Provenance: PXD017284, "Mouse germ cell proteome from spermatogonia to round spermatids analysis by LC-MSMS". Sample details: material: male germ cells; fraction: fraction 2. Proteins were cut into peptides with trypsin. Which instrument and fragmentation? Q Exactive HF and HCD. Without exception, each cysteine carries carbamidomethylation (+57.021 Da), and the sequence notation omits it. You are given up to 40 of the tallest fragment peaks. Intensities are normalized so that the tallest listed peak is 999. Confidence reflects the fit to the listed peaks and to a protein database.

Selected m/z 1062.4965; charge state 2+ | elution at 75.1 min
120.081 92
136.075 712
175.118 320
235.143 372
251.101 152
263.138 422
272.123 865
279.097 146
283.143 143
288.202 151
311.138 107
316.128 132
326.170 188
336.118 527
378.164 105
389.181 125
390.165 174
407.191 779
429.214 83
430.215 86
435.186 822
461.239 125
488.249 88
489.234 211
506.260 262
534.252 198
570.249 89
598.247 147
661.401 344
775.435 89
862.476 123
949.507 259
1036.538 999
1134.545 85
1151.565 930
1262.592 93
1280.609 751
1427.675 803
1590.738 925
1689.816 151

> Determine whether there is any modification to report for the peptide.
Yes. On the peptide: deamidation on N9.

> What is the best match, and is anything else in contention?
VGDYVYFEN[+0.9840]SSSNPYLIR, near certain, 99%

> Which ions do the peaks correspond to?
imm. F at 120.081; imm. Y at 136.075; y1 at 175.118; int YV-28 at 235.143; int DY-28 at 251.101; int YV at 263.138; b3 at 272.123; int DY at 279.097; int YF-28 at 283.143; y2 at 288.202; int YF at 311.138; int GDY at 336.118; int DYV at 378.164; a4 at 407.191; b4 at 435.186; int NPYL at 488.249; a5 at 506.260; b5 at 534.252; y5 at 661.401; y7 at 862.476; y8 at 949.507; y9 at 1036.538; y10-17 at 1134.545; y10 at 1151.565; y11-18 at 1262.592; y11 at 1280.609; y12 at 1427.675; y13 at 1590.738; y14 at 1689.816

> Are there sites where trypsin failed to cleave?
No site was missed.

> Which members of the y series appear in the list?
y1, y2, y5, y7, y8, y9, y10, y11, y12, y13 and y14.

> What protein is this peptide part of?
Metastasis-associated protein MTA1 (Mta1, Q8K4B0), residues 8 to 25 (shared; other genes: 1).